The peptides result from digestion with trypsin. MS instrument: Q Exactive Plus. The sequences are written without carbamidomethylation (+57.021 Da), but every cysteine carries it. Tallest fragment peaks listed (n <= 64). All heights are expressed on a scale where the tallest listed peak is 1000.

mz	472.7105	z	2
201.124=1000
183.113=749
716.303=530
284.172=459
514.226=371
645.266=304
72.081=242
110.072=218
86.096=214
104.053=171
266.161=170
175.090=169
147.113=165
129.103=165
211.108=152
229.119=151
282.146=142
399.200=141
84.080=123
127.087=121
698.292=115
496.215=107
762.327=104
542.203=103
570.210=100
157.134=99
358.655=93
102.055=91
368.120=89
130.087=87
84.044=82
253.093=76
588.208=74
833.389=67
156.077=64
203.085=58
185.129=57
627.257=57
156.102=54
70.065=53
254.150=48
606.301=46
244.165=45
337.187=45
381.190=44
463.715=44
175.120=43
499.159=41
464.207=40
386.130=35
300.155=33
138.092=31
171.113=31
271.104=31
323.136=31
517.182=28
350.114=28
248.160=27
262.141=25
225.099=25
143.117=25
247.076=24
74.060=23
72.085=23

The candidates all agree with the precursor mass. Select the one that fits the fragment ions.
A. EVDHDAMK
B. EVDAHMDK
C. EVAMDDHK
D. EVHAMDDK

Candidate C: EVAMDDHK. b and y ions matched to peaks: 4 for A, 5 for B, 10 for C and 5 for D.

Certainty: secure
Fragment ions: a2 201.12, y6 716.30, y2 284.17, y4 514.23, y5 645.27, V immonium 72.08, H immonium 110.07, M immonium 104.05, y2-H2O 266.16, int(AM-CO) 175.09, y1 147.11, y1-H2O 129.10, b2-H2O 211.11, b2 229.12, b3-H2O 282.15, y3 399.20, K-NH3 immonium 84.08, y6-H2O 698.29, y4-H2O 496.22, y6^2 358.66, a1 102.06, int(DDH) 368.12, y1-NH3 130.09, E-H2O immonium 84.04, int(DH) 253.09, int(AM) 203.09, y5-H2O 627.26, y3-H2O 381.19, int(MDDH) 499.16, b3 300.16, int(VA) 171.11, y5^2 323.14, int(DH-CO) 225.10, int(VA-CO) 143.12, int(MD) 247.08